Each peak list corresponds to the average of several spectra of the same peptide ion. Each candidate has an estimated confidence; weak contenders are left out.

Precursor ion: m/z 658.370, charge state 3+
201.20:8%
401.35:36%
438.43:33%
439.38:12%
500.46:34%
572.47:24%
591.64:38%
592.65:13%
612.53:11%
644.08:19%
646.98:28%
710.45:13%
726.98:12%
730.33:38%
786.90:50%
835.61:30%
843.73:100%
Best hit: [iTRAQ8plex]-ILDN[Deamidated]GQAGDNVGLLLR
Est. probability: 0.45
Next best: [iTRAQ8plex]-ILDNGQ[Deamidated]AGDNVGLLLR - 0.10; [iTRAQ8plex]-ILDNGQAGDN[Deamidated]VGLLLR - 0.05
Peak labels (first sequence):
401.35	y3
201.20	y3 2+
730.33	b12 2+
786.90	b13 2+
843.73	b14 2+

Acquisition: The sample was obtained from Arabidopsis thaliana. Method used for fragmentation: CID. The fragment scans are low resolution (about ±0.5 m/z).